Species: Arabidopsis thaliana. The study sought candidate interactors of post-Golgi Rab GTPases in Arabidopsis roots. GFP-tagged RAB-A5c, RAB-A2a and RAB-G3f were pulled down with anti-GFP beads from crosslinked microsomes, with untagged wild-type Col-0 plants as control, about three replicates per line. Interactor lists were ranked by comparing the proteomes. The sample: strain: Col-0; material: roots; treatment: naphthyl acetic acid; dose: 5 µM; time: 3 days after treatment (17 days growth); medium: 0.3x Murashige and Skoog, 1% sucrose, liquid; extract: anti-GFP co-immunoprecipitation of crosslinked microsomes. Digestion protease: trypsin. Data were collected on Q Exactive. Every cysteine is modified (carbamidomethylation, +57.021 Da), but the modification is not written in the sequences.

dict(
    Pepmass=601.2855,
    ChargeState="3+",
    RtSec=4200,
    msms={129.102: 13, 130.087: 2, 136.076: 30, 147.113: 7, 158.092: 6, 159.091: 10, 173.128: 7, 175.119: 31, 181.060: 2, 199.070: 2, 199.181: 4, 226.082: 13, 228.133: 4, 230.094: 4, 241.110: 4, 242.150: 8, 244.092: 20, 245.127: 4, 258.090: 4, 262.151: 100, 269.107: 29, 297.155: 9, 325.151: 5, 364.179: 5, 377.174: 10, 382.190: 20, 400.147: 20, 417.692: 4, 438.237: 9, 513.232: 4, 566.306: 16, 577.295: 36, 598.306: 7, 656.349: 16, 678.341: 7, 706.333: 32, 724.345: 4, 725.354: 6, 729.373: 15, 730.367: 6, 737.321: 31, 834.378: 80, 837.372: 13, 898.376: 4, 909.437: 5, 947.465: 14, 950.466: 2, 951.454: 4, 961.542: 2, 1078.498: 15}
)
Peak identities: 175.119 [y1], 262.151 [y2], 377.174 [y3], 577.295 [y5], 737.321 [y6], 834.378 [y7], 417.692 [y7^2], 947.465 [y8], 1078.498 [y9], 244.092 [b2], 724.345 [b6], 158.092 [y1-NH3], 245.127 [y2-NH3], 226.082 [b2-H2O], 325.151 [b3-H2O], 438.237 [b4-H2O], 706.333 [b6-H2O], 837.372 [b7-H2O], 950.466 [b8-H2O], 951.454 [b8-NH3], 230.094 [internal-PC-CO], 241.110 [internal-MH-CO], 258.090 [internal-PC], 269.107 [internal-MH], 382.190 [internal-LMH], 400.147 [internal-MHM], 513.232 [internal-LMHM]
Leading candidate: ENVLMHMLPCSLDSR (0.99)
Modifications: only the fixed ones; Formula: C74H124N22O24S3; Error: +1.4 ppm; Intensity explained: 74%; Bond coverage: 9 of 14; Neutral mass: 1800.835 Da; Residues the ladder does not order: E1-N2, V3-H6, S11-L12